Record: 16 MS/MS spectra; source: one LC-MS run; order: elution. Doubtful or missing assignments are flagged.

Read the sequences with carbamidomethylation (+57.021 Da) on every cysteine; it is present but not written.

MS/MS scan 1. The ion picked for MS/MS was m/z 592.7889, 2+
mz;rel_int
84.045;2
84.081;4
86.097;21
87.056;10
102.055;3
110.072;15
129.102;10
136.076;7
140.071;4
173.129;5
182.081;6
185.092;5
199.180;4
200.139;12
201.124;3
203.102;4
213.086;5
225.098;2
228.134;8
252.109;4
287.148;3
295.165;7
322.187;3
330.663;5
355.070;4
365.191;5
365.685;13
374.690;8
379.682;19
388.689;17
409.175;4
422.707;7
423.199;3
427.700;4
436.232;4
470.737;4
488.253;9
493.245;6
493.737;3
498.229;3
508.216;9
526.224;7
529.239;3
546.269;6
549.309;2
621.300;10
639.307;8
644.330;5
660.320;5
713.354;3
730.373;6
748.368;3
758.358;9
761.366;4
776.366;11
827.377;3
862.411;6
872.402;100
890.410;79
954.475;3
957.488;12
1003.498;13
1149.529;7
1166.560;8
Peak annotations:
84.045  imm. E-H2O
86.097  imm. L/I
87.056  imm. N
102.055  a1
110.072  imm. H
136.076  imm. Y
182.081  y1
200.139  NL-CO internal
203.102  a2
213.086  b2-H2O
225.098  SH internal
228.134  NL internal
252.109  HN internal
295.165  y2
322.187  HAL internal
365.191  LHN internal
379.682  b7-H2O++
388.689  b7++
436.232  ALHN internal
493.245  b9-H2O++
493.737  b9-NH3++
498.229  a5
508.216  b5-H2O
526.224  b5
529.239  y4-NH3
546.269  y4
621.300  b6-H2O
639.307  b6
713.354  y6-NH3
748.368  a7
758.358  b7-H2O
776.366  b7
862.411  a8
872.402  b8-H2O
890.410  b8
954.475  y8
1003.498  b9
Candidate sequences: {"ETSHALHNLY": "99%"}

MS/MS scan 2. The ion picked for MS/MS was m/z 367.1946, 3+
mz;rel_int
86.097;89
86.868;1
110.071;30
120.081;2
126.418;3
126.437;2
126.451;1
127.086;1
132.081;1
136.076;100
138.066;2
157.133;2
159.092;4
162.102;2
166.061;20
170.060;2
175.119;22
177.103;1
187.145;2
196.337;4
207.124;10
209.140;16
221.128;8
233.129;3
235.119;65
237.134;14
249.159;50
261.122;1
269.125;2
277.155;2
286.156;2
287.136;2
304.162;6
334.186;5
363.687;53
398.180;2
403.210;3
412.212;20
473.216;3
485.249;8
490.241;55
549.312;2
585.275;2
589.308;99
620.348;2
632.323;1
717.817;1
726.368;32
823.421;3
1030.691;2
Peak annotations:
86.097  imm. L/I
110.071  imm. H
136.076  imm. Y
159.092  imm. W
175.119  y1
207.124  PH-CO internal
209.140  HV-CO internal
233.129  YP-CO internal
235.119  PH internal
237.134  HV internal
249.159  a2
261.122  YP internal
277.155  b2
286.156  VW internal
287.136  y2-NH3
304.162  y2
334.186  PHV internal
363.687  y5++
398.180  YPH internal
403.210  y6-H2O++
412.212  y6++
473.216  y3-NH3
490.241  y3
589.308  y4
726.368  y5
823.421  y6
Candidate sequences: {"LYPHVWER": "99%"}

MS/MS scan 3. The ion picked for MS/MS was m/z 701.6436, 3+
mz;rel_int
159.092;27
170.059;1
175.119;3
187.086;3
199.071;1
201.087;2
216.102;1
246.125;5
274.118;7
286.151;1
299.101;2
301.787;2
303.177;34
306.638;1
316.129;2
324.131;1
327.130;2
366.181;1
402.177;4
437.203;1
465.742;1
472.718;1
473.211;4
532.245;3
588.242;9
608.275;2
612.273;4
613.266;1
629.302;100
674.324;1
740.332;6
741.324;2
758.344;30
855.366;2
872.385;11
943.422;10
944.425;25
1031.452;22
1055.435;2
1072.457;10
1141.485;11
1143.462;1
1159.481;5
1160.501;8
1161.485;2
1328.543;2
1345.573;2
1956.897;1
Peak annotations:
159.092  imm. W
175.119  y1
201.087  AE internal
246.125  SW-CO internal
274.118  SW internal
286.151  y2-NH3
303.177  y2
306.638  y5-NH3++
316.129  WE internal
324.131  HAD internal
327.130  PND internal
402.177  b3
472.718  y7++
473.211  b4
532.245  y4
588.242  b5
612.273  y5-NH3
629.302  y5
740.332  b7-H2O
741.324  y6-NH3
758.344  b7
855.366  b8-NH3
872.385  b8
943.422  b9
944.425  y7
1031.452  y8
1055.435  b10-NH3
1072.457  b10
1141.485  b11-H2O
1143.462  y9-NH3
1159.481  b11
1160.501  y9
1328.543  b12-NH3
1345.573  b12
Candidate sequences: {"TYHADIGNAESWEPNDQR": "75%"}

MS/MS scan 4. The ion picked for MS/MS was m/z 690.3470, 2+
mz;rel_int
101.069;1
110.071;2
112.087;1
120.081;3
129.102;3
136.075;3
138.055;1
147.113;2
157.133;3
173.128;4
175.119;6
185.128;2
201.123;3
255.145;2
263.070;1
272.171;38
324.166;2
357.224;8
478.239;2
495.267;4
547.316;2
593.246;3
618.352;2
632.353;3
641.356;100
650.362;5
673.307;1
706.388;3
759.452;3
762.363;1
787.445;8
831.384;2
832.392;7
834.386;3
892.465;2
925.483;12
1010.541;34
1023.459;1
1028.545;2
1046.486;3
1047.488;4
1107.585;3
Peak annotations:
112.087  imm. R-NH3
120.081  imm. F
173.128  a2
175.119  y1
201.123  b2
255.145  y2-NH3
272.171  y2
357.224  b3
495.267  y5-H3PO4
593.246  y5
641.356  precursor-H3PO4++
759.452  a7
787.445  b7
925.483  y9-H3PO4
1010.541  b10-H3PO4
1023.459  y9
1107.585  b11-H3PO4
Candidate sequences: {"ISRPFSVPGS[+79.9663]PR": "70%"}

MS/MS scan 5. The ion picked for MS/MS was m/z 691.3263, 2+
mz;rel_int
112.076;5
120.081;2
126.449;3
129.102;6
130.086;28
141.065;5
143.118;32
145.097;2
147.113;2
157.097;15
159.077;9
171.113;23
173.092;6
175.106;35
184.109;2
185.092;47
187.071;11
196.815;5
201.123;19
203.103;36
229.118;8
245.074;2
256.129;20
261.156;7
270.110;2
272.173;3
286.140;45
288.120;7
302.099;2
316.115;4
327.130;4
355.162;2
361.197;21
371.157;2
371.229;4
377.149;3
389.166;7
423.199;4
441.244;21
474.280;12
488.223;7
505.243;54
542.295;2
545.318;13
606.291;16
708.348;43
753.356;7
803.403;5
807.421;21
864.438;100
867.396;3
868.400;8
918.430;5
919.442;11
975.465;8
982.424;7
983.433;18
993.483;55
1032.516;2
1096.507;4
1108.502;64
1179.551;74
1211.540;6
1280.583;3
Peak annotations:
129.102  GV-CO internal
145.097  TA-CO internal
157.097  GV internal
159.077  AD-CO internal
173.092  TA internal
175.106  a2
185.092  b2-H2O
187.071  AD internal
203.103  b2
256.129  b3-H2O
270.110  TAD-H2O internal
286.140  EGV internal
288.120  TAD internal
302.099  DEG internal
316.115  ADE internal
361.197  y2
371.157  b4-H2O
389.166  b4
474.280  y3
545.318  y4
708.348  y5
807.421  y6
864.438  y7
975.465  y8-H2O
993.483  y8
1108.502  y9
1179.551  y10
1280.583  y11
Candidate sequences: {"TTADEGVM[+31.9898]ALWR": "90%"}

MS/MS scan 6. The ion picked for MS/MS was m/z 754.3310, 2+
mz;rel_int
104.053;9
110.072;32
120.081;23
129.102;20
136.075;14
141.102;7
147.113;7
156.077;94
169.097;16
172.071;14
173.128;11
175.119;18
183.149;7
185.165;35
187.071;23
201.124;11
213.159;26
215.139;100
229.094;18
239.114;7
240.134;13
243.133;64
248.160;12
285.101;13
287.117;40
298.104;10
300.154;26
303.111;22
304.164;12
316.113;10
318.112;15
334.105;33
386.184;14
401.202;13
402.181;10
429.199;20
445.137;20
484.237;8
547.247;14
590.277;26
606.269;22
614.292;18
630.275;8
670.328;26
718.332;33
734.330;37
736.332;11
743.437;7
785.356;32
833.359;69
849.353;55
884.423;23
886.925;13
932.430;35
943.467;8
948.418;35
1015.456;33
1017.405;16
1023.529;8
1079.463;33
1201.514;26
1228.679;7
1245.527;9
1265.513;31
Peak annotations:
104.053  imm. M
110.072  imm. H
120.081  imm. F
156.077  y1
187.071  EG internal
215.139  a2
239.114  y2-CH4SO
243.133  b2
285.101  y2-H2O
298.104  EGE-H2O internal
300.154  b3
303.111  y2
304.164  GFV internal
316.113  EGE internal
318.112  GEM internal
401.202  a4
402.181  y3
429.199  b4
606.269  y5
670.328  y7-CH4SO
734.330  y7
785.356  y8-CH4SO
849.353  y8
884.423  y9-CH4SO
948.418  y9
1079.463  y10
1265.513  y12
Candidate sequences: {"LEGEMVDGAGFVM[+15.9949]H": "85%", "LEGEM[+15.9949]VDGAGFVMH": "15%"}

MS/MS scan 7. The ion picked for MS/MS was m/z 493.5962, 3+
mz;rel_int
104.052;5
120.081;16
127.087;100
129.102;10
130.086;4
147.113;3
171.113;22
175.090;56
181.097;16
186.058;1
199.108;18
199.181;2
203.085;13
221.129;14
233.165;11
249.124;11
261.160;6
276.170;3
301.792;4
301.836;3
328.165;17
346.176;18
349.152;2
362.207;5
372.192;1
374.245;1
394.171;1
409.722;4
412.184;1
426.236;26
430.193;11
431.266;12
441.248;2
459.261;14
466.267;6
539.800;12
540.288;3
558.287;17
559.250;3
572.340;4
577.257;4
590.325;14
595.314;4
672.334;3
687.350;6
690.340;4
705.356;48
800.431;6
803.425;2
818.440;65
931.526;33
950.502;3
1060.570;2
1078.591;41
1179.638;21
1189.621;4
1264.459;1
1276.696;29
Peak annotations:
104.052  imm. M
120.081  imm. F
129.102  y1-H2O
130.086  y1-NH3
147.113  y1
171.113  PT-CO internal
175.090  a2
181.097  PT-H2O internal
199.108  PT internal
203.085  b2
221.129  TF-CO internal
233.165  FI-CO internal
249.124  TF internal
261.160  FI internal
276.170  FK internal
328.165  PTF-H2O internal
346.176  PTF internal
362.207  TFI internal
374.245  FII internal
409.722  y7++
412.184  y4-H2O
426.236  y11+++
430.193  y4
459.261  PTFI internal
466.267  y8++
539.800  y9++
558.287  y5
572.340  PTFII internal
590.325  y10++
687.350  y6-H2O
705.356  y6
800.431  y7-H2O
818.440  y7
931.526  y8
1060.570  y9-H2O
1078.591  y9
1179.638  y10
1276.696  y11
Candidate sequences: {"AMPTFIIFKD[-18.0106]GEK": "80%", "AMPTFIIFKDGE[-18.0106]K": "10%"}

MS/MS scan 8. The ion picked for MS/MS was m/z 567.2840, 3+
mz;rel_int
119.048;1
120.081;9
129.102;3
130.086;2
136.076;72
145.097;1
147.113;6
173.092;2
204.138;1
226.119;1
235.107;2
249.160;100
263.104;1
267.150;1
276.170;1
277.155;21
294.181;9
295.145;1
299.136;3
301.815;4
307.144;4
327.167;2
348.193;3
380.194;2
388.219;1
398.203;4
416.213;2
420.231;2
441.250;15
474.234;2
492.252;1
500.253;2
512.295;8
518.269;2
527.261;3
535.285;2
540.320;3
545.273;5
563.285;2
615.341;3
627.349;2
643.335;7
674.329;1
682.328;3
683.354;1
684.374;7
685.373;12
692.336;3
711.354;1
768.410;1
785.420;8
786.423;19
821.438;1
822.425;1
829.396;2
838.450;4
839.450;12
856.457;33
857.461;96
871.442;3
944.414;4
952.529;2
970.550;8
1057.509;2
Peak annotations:
120.081  imm. F
129.102  y1-H2O
130.086  y1-NH3
147.113  y1
307.144  y2
420.231  y3
512.295  b5
615.341  a6
643.335  b6
682.328  y5
829.396  y6
871.442  b8
944.414  y7
1057.509  y8
Candidate sequences: {"RAVQGMLDFDFICK": "90%"}

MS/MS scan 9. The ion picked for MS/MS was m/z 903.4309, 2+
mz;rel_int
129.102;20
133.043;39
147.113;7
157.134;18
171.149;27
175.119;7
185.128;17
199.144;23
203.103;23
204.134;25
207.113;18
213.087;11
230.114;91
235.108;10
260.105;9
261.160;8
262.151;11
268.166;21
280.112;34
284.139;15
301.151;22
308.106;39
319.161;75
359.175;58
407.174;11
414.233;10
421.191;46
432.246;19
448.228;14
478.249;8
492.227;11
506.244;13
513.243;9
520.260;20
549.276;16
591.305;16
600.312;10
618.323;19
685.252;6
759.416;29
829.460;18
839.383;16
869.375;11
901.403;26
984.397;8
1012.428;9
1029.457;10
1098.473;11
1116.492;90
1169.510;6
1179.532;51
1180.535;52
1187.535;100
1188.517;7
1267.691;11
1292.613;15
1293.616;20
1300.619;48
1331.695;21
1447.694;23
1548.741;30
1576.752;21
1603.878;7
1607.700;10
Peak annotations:
129.102  y1-H2O
133.043  imm. C(cam)
147.113  y1
171.149  a2
199.144  b2
204.134  y2
301.151  y3
359.175  b3
407.174  VCF internal
414.233  y4
421.191  CFL internal
478.249  a4
492.227  CFLA internal
506.244  b4
520.260  VCFL internal
600.312  y5
901.403  y8
1012.428  y9-NH3
1029.457  y9
1098.473  y10-H2O
1116.492  y10
1169.510  y11-H2O
1187.535  y11
1188.517  b11-H2O
1300.619  y12
1447.694  y13
1607.700  y14
Candidate sequences: {"VVCFLASQDGEWIN[-17.0265]GK": "75%"}

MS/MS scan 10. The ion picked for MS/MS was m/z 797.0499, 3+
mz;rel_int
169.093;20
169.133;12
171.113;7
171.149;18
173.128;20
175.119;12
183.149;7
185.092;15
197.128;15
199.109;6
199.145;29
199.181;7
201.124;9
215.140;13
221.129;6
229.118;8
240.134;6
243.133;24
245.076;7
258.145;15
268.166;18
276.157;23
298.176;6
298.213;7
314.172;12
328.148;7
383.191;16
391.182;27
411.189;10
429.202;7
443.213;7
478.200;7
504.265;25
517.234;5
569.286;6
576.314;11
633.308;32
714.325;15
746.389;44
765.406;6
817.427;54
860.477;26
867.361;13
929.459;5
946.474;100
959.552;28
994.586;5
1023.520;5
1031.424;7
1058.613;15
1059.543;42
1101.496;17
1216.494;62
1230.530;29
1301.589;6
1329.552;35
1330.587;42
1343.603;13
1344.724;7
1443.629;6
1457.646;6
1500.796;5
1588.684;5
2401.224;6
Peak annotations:
171.113  GL internal
201.124  ID-CO internal
215.140  IE-CO internal
229.118  ID internal
243.133  IE internal
245.076  DE internal
258.145  y2-H2O
276.157  y2
314.172  IEA internal
391.182  y3
443.213  EALE internal
478.200  b4
504.265  y4
633.308  y5
746.389  y6
817.427  y7
867.361  b7
929.459  y8-NH3
946.474  y8
1059.543  y9
1216.494  b10
1329.552  b11
Candidate sequences: {"NPEHPEYYEGLIEALEIDEK isolated at M+1": "99%"}

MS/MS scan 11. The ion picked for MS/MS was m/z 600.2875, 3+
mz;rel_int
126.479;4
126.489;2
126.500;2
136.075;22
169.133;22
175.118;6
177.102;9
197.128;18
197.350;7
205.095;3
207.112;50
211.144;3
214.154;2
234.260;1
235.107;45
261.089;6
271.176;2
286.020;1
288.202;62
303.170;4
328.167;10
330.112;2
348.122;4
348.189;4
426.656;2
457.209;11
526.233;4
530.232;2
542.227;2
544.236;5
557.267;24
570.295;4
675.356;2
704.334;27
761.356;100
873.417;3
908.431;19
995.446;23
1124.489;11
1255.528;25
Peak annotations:
136.075  imm. Y
169.133  PV-CO internal
175.118  y1
177.102  FG-CO internal
197.128  PV internal
205.095  FG internal
207.112  a2
211.144  LP internal
235.107  b2
261.089  ME internal
271.176  y2-NH3
288.202  y2
328.167  PVM internal
330.112  MES-H2O internal
348.122  MES internal
348.189  b3
457.209  PVME internal
557.267  y5
675.356  b6
704.334  y6
761.356  y7
873.417  b8-H2O
908.431  y8
995.446  y9
1124.489  y10
1255.528  y11
Candidate sequences: {"AYLPVMESFGFN[-17.0265]GDLR": "70%"}

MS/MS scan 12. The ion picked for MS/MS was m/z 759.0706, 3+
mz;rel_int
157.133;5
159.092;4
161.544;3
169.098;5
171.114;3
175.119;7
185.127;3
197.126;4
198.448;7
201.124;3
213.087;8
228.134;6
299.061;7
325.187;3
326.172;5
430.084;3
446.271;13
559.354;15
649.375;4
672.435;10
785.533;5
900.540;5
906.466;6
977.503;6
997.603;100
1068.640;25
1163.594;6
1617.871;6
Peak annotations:
157.133  LA-CO internal
169.098  AP internal
171.114  b2
175.119  y1
185.127  LA internal
213.087  PD internal
228.134  b3
326.172  PDL internal
446.271  y4
559.354  y5
672.435  y6
785.533  y7
900.540  y8
997.603  y9
1068.640  y10
Candidate sequences: {"GIGAATAFACASQAPDLLILASR isolated at M+1": "90%"}

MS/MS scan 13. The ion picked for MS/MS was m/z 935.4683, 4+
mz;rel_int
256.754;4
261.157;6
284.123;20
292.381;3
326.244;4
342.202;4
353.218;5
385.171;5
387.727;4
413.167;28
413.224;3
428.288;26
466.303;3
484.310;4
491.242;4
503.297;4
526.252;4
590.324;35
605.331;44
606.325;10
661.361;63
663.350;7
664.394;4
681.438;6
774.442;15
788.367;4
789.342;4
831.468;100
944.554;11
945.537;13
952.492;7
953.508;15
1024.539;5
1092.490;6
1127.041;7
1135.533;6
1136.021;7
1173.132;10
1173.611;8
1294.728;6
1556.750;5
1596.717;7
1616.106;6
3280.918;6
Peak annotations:
284.123  PAD internal
385.171  TPAD internal
387.727  y7++
413.167  PADE internal
503.297  y4
526.252  PADEL internal
590.324  y5
661.361  y6
774.442  y7
831.468  y8
944.554  y9
Candidate sequences: {"GSSTGAITPADFEQKFEEPLYPADELLGIASTNLR isolated at M+1": "45%", "GSSTGAITPADFEQ[+0.9840]KFEEPLYPADELLGIASTNLR": "15%"}

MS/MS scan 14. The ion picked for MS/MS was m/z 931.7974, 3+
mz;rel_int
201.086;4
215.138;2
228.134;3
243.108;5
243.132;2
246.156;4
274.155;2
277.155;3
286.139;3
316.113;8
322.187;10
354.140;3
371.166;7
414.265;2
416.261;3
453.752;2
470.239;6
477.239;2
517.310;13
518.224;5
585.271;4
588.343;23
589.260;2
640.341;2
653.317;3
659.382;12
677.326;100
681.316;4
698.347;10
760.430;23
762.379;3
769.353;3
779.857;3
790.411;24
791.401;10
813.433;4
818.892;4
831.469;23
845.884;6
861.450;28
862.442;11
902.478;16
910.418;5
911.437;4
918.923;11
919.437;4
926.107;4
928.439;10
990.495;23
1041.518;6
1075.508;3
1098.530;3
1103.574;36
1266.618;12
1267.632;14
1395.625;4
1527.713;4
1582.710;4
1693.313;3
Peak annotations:
201.086  AE internal
215.138  IT internal
228.134  QV internal
243.108  b2
243.132  EL internal
277.155  YL internal
286.139  GID internal
316.113  DAE internal
322.187  y2
354.140  b3-NH3
371.166  b3
470.239  b4
585.271  b5
677.326  y5
681.316  b6-NH3
698.347  b6
790.411  y6
861.450  y7
910.418  b8-H2O
928.439  b8
990.495  y8
1041.518  b9
1098.530  b10
1103.574  y9
1266.618  y10
1267.632  y10 M+1
Candidate sequences: {"NQQVDITELGIDAEYLEALPEEFR isolated at M+1": "99%"}

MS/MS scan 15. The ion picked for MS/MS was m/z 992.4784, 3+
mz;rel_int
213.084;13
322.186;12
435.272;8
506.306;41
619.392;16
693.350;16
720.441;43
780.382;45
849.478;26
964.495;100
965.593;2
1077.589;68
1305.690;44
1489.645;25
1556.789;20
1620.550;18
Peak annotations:
213.084  PD internal
322.186  y2
435.272  y3
506.306  y4
619.392  y5
693.350  b7
720.441  y6
780.382  b8
849.478  y7
964.495  y8
1077.589  y9
1305.690  y11
1489.645  b15-H2O
Candidate sequences: {"PPLAANESPDPDSESYDILDETLALFR": "90%"}

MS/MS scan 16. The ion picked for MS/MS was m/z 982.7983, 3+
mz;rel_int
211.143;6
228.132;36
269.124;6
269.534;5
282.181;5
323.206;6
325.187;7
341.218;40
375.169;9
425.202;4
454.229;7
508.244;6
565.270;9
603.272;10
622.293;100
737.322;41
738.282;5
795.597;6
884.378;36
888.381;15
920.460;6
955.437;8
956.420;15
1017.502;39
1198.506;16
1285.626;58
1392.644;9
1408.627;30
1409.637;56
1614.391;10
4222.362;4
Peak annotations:
211.143  LP internal
228.132  b2
323.206  b3-H2O
325.187  PLN internal
341.218  b3
454.229  PLNE internal
508.244  y4
565.270  y5
603.272  PNYLD internal
622.293  y6
737.322  y7
884.378  y8
955.437  y9
1198.506  y11
1408.627  y13
Candidate sequences: {"NLLPGMPNYLDFYPLNEAFN[+0.9840]GGGFER": "90%"}

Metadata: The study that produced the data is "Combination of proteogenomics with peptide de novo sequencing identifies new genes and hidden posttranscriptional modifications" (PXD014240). The sample was obtained from Sordaria macrospora. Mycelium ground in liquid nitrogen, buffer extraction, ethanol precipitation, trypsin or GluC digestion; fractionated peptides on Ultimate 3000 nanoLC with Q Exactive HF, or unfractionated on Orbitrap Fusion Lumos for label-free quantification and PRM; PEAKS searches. Sample details: strain: R19027 (wild type); genotype: wild type; genome: PRJNA391581; material: mycelium; time: 7 days; medium: BMM liquid medium; method: trypsin digestion, pH 8. Protease for the digest: trypsin.